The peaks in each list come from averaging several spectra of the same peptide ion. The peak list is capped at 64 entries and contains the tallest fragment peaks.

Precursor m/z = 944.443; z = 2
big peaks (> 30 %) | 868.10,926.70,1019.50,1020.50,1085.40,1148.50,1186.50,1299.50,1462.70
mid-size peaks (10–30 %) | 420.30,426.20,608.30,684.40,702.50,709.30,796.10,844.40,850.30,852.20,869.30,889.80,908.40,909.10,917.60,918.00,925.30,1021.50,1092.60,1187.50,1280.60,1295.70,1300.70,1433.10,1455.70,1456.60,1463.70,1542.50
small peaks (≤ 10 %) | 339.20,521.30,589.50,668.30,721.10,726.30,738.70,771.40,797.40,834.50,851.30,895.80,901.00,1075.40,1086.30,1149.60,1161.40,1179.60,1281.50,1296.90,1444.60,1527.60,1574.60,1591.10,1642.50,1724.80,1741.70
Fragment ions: 420.30 y3, 426.20 b4, 521.30 y4, 608.30 y5, 684.40 b6-H2O, 702.50 b6, 709.30 y6, 796.10 y13²⁺, 901.00 y15²⁺, 908.40 y8-NH3, 925.30 y8, 1075.40 b9-NH3, 1085.40 y9, 1086.30 y9 13C, 1092.60 b9, 1161.40 b10-H2O, 1179.60 b10, 1186.50 y10, 1187.50 y10 13C, 1280.60 b11, 1299.50 y11, 1300.70 y11 13C, 1444.60 y12-H2O, 1462.70 y12, 1463.70 y12 13C, 1527.60 a14, 1724.80 b15-NH3, 1741.70 b15
Putative IDs:
1. SPLQYLTC[Carbamidomethyl]ESTSTSWK (99%)
Modified residues: carbamidomethylation on C8; Bond coverage: 13 of 15; Source protein: Intermembrane lipid transfer protein vps1302 (vps1302, O42926); Order taken from the database: P2-L3, S14-W15

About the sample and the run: The material is from Schizosaccharomyces pombe. Fragmentation: CID. Expect fragment mass errors of up to 0.5 m/z.